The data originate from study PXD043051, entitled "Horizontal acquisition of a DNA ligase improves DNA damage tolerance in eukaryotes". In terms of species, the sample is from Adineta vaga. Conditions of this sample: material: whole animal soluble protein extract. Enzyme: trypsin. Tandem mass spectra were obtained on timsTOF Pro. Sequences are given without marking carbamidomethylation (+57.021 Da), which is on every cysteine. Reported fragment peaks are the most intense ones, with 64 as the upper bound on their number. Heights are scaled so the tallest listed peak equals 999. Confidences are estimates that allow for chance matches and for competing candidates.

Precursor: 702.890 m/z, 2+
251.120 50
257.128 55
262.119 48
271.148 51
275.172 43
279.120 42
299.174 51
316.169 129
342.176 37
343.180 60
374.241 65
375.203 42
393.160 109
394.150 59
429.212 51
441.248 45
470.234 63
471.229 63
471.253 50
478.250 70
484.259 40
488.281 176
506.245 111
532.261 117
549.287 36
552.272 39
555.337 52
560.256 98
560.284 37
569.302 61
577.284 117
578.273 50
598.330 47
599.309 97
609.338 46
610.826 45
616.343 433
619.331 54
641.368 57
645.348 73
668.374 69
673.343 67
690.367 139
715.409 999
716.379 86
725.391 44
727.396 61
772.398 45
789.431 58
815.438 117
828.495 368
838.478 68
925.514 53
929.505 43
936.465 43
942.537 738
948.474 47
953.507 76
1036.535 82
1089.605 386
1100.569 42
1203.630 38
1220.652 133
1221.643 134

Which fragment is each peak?
275.172 -> y2 +QK, 374.241 -> y3 +V, 488.281 -> y4 +N, 616.343 -> y5 +Q, 715.409 -> y6 +V, 828.495 -> y7 +I, 942.537 -> y8 +N, 1089.605 -> y9 +F, 1220.652 -> y10 +M, 610.826 -> y10^2+, 316.169 -> b3 +AIM, 577.284 -> b5 +FN, 690.367 -> b6 +I, 789.431 -> b7 +V, 471.253 -> y4-NH3, 599.309 -> y5-NH3, 925.514 -> y8-NH3, 1203.630 -> y10-NH3, 560.256 -> b5-NH3, 673.343 -> b6-NH3, 772.398 -> b7-NH3, 549.287 -> a5, 262.119 -> FN internal, 342.176 -> VQN internal, 375.203 -> FNI internal, 393.160 -> MFN internal, 441.248 -> VQNV internal, 470.234 -> QNVQ internal, 506.245 -> IMFN internal

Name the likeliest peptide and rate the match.
AIMFNIVQNVQK
How sure: very high, 99%
Also possible: none close